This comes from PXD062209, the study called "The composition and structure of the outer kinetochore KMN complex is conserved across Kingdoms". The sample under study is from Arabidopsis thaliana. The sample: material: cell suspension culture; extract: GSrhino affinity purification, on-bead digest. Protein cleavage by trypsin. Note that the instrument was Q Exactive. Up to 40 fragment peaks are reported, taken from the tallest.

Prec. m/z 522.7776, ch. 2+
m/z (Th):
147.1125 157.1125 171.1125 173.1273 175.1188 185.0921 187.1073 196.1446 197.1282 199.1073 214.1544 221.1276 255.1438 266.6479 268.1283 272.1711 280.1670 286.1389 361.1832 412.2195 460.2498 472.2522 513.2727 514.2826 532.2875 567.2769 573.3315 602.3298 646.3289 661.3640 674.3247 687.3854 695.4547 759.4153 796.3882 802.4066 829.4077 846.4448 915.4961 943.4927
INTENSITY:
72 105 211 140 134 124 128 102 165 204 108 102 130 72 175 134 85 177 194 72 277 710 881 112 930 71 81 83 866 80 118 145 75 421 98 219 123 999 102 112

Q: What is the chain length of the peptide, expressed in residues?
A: It contains 9 residues.

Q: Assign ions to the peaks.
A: 171.1125: a2 | 175.1188: y1 | 185.0921: PS internal | 199.1073: b2 | 255.1438: y2-17 | 266.6479: y4(2+) | 268.1283: b3-18 | 272.1711: y2 | 286.1389: b3 | 412.2195: PSIN internal | 472.2522: y8(2+) | 532.2875: y4 | 646.3289: y5 | 759.4153: y6 | 846.4448: y7 | 943.4927: y8

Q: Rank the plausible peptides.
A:
1) TPSINPYPR: 0.99

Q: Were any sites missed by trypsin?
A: Count: 0.

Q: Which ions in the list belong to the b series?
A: b2 and b3.

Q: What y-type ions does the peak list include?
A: y1, y2, y4, y5, y6, y7 and y8.